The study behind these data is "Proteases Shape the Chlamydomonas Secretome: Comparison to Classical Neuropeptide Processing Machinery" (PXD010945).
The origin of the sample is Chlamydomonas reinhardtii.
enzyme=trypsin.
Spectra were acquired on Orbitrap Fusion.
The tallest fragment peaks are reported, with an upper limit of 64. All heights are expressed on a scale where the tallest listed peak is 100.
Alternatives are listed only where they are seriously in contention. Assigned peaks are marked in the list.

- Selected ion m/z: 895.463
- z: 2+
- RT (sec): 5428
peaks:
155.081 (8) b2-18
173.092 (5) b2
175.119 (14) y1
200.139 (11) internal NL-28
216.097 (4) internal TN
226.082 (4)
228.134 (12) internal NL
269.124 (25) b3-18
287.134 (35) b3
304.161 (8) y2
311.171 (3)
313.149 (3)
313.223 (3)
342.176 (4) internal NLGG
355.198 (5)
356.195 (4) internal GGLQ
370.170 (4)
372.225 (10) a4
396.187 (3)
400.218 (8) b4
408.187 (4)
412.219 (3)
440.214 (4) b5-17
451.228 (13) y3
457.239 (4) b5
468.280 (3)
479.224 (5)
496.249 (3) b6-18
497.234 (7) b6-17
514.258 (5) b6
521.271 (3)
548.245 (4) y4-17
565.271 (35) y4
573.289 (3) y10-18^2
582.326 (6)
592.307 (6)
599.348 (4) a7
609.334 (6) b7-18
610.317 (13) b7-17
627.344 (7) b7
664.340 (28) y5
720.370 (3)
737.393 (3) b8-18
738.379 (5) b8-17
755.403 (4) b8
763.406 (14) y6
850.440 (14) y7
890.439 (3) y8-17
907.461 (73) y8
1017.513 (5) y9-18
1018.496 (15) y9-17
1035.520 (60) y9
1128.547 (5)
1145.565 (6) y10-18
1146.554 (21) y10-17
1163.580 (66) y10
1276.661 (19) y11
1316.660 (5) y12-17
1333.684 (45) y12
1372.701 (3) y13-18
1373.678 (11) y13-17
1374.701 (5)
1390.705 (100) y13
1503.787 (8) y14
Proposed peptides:
- ATNLGGLQQGSVVNFER: 99%
PTMs: none | Elemental formula: C76H124N24O26 | Explained intensity: 92% | Cleavages seen: 15 of 16 | Source protein: Lumazine-binding domain-containing protein (CHLRE_06g296600v5, A8IPC9) | Location: 70-86 | Precursor neutral mass: 1788.911 Da